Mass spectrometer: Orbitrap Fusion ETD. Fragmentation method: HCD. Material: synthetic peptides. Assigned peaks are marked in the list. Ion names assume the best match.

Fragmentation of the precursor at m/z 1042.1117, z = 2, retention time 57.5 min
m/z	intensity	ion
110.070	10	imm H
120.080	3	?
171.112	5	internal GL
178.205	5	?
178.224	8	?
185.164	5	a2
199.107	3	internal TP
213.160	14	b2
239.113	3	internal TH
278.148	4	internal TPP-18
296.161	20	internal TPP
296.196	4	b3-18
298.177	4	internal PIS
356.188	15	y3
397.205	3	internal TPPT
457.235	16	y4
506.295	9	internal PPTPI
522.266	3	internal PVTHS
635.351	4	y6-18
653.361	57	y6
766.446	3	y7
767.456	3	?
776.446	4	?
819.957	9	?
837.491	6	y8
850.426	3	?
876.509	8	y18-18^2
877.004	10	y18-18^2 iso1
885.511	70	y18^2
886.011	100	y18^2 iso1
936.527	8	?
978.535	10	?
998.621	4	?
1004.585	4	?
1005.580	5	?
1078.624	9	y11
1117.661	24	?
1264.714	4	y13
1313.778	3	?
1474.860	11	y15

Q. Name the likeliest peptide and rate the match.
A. VITPPTPISVGLAAIPVTHSL
P(correct): 99%
Not ruled out: none

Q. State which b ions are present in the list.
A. b2.